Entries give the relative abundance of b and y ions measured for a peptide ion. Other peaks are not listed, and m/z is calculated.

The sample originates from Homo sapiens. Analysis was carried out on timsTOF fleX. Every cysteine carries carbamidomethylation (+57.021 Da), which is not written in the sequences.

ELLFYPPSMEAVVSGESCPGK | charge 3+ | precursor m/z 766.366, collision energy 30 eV
301.187	29	y3
461.218	35	y4
503.286	61	b4
548.250	30	y5
666.350	40	b5
677.292	29	y6
734.314	65	y7
763.403	30	b6
767.847	52	y15++
816.374	34	y16++
821.346	100	y8
897.906	32	y17++
920.414	28	y9
947.487	22	b8
971.440	39	y18++
1019.483	36	y10
1027.982	40	y19++
1078.528	30	b9
1090.520	20	y11
1219.562	27	y12
1278.608	22	b11
1377.676	21	b12
1476.744	5	b13

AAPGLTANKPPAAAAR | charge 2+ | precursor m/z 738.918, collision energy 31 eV
556.320	67	y6
653.373	53	y7
781.468	100	y8
824.462	67	b9
895.511	62	y9
966.548	47	y10
1067.596	28	y11
1334.754	47	y14

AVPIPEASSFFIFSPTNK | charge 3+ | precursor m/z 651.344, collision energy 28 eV
459.256	70	y4
546.288	44	y5
693.357	99	y6
786.391	98	y14++
806.441	100	y7
891.459	73	y16++
999.515	12	b10
1146.583	24	b11
1259.667	40	b12

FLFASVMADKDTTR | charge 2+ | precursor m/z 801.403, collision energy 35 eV
276.167	95	y2
408.228	23	b3
479.265	9	b4
566.297	59	b5
620.336	25	y5
665.366	53	b6
735.363	100	y6
806.400	66	y7
867.443	55	b8
937.441	68	y8
1123.541	44	y10
1194.578	45	y11
1341.647	46	y12

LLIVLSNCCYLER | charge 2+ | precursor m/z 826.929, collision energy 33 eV
227.175	72	b2
340.259	28	b3
417.246	45	y3
439.328	80	b4
639.444	82	b6
1014.413	100	y7
1101.445	38	y8
1214.529	42	y9
1313.598	68	y10
1426.682	18	y11
1478.738	59	b12

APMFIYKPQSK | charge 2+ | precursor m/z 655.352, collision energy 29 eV
447.206	29	b4
459.256	52	y4
560.290	49	b5
723.353	65	b6
750.414	31	y6
863.499	24	y7
1010.567	100	y8
1141.607	61	y9

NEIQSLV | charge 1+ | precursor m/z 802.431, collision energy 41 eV
231.170	100	y2
244.093	98	b2
357.177	44	b3
446.261	84	y4
485.235	79	b4
572.267	73	b5
685.352	66	b6
688.388	51	y6

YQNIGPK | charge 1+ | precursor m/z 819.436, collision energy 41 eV
244.166	49	y2
292.129	82	b2
301.187	73	y3
406.172	52	b3
519.256	84	b4
528.314	82	y5
656.373	100	y6